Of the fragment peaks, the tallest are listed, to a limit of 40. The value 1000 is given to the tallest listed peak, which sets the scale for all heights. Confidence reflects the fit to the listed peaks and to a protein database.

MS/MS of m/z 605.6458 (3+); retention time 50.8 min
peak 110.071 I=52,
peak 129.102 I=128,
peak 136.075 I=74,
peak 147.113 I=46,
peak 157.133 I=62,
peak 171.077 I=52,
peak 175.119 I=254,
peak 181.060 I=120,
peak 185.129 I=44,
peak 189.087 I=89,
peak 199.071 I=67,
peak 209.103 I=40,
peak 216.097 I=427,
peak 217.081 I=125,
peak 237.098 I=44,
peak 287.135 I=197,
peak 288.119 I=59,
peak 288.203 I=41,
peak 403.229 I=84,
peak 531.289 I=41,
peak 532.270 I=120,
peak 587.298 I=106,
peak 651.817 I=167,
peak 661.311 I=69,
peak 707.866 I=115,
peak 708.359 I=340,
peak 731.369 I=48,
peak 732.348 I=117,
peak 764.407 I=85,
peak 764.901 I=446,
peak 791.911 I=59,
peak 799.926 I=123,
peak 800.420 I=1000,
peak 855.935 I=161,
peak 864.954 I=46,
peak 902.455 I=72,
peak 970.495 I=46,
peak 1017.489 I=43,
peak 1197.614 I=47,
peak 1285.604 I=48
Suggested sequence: SQALLERDGLAEEVQ[Deamidated]R (confident, 99%)
Formula: C75H127N23O29; Share of listed intensity explained: 74%; Backbone bonds with an ion: 13 of 15; Organism: Homo sapiens; Precursor neutral mass: 1813.916 Da; Order not shown by the fragments: S1-Q2, V14-Q15
Labelled peaks:
800.420  y14^2
764.901  y13^2
216.097  b2
708.359  y12^2
175.119  y1
287.135  b3
651.817  y11^2
855.935  y15-NH3^2
532.270  y4
732.348  y6
587.298  y10^2
403.229  y3
902.455  y8
661.311  y5
199.071  b2-NH3
157.133  internal AL-CO
791.911  y14-NH3^2
1285.604  y11-NH3
970.495  b9
185.129  internal AL
1017.489  y9

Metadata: The sample comes from Homo sapiens. Conditions of this sample: clinical group: histologically normal; time: adult; material: frontal cortex; extract: basic reversed-phase peptide fractionation; method: basic reversed-phase fractionation, LTQ Orbitrap Elite; fraction: 08. Digestion of the proteins employed trypsin. Fragmentation type: HCD.